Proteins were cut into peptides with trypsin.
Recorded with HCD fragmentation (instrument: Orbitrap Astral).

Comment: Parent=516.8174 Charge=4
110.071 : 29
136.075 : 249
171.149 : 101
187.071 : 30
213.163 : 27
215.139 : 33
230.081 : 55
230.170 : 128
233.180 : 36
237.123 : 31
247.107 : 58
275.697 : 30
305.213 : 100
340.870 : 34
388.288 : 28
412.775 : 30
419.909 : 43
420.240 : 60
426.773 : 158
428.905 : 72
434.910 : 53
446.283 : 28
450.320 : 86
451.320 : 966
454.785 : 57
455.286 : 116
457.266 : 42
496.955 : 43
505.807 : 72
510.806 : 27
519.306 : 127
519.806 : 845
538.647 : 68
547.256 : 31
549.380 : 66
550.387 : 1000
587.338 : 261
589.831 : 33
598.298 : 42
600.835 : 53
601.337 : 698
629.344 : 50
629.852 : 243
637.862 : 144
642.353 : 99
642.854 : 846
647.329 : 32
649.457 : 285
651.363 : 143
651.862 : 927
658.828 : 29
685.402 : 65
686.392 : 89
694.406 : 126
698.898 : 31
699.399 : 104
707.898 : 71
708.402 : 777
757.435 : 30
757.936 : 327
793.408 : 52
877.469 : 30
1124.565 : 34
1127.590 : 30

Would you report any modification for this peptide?
Yes. To report: a TMTpro tag on the N-terminus, a TMTpro tag on K2 and a TMTpro tag on K10.

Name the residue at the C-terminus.
K = lysine.

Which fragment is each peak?
136.075 Y immonium, 187.071 int. GE, 215.139 int. TL, 275.697 y2++, 305.213 tag ion, 420.240 b1, 426.773 b2++, 446.283 b3-H2O++, 451.320 y1, 455.286 b3++, 510.806 b4-H2O++, 519.806 b4++, 550.387 y2, 601.337 b5++, 642.854 b6-H2O++, 649.457 y3, 651.862 b6++, 699.399 b7-H2O++, 708.402 b7++, 757.936 b8++

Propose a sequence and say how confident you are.
(+304.21)-DK(+304.21)GEYTLVVK(+304.21) [99%]

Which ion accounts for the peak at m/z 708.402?
Peak at m/z 708.402, assigned b7++: the first 7 residues (DKGEYTL), charge 2+.

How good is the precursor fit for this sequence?
Error -2.1 ppm vs. calculated m/z 516.8185.

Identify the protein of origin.
Filamin-A (FLNA, P21333), residues 2622 to 2631.